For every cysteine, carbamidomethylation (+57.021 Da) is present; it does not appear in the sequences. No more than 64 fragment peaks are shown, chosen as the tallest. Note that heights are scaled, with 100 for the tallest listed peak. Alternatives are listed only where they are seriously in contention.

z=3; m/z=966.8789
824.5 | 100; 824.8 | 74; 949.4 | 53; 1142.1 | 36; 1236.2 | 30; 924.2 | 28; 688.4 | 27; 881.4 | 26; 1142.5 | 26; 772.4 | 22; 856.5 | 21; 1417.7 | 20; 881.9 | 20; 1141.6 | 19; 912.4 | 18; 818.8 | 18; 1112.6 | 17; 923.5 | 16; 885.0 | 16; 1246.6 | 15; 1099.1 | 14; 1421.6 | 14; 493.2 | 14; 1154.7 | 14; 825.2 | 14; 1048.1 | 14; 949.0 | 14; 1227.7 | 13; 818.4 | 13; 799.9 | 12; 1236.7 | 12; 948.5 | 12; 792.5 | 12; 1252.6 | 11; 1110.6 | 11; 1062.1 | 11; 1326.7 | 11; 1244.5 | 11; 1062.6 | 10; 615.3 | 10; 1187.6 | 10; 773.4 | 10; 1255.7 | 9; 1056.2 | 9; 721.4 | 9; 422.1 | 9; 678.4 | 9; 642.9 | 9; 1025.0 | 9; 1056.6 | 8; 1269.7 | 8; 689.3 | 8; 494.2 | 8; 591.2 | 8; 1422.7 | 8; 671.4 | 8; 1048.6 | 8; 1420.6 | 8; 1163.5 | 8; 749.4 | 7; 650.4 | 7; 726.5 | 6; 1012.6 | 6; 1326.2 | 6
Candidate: AGLADPRRPIGSFLFLGPTGVGKTELTK
ID confidence: 90%
PTMs: none | Formula: C132H216N36O37 | Calculated monoisotopic mass: 2897.6127 Da | Precursor error: +0.7 ppm | Bonds covered: 12 of 27 | From protein: Chaperone protein ClpB (clpB, A0A1E7YLA4) | Species: Acidithiobacillus caldus | Neutral mass: 2897.615 Da | Residues whose order the peaks leave open: A1-D5, P9-L14, P18-G20, G22-K23, T24-E25, T27-K28
Peak labels:
| m/z | ion |
|---|---|
| 591.2 | y5 |
| 688.4 | y20³⁺ |
| 726.5 | b14²⁺ |
| 792.5 | y22³⁺ |
| 799.9 | b15²⁺ |
| 824.5 | y23³⁺ |
| 856.5 | b16²⁺ |
| 885.0 | b17²⁺ |
| 1012.6 | b20²⁺ |
| 1062.1 | b21²⁺ |
| 1112.6 | y11-H2O |
| 1154.7 | b23²⁺ |
| 1187.6 | y12 |
| 1236.2 | y23²⁺ |
| 1269.7 | b25²⁺ |
| 1326.7 | b26²⁺ |

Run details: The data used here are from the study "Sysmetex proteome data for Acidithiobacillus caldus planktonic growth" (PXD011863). Sample species: Acidithiobacillus caldus. Cells pelleted, proteins acetone-precipitated, urea/thiourea dissolved, reduced, alkylated, digested with LysC and trypsin, STAGE-tip cleanup; nanoUPLC HSS T3 C18, 180 min gradient, LTQ Orbitrap Elite positive mode, CID ion-trap MS/MS. Experimental condition: material: planktonic cells. Digestion of the proteins employed trypsin. The mass spectrometer used for acquisition was LTQ Orbitrap Elite. Fragment tolerance: 0.5 m/z.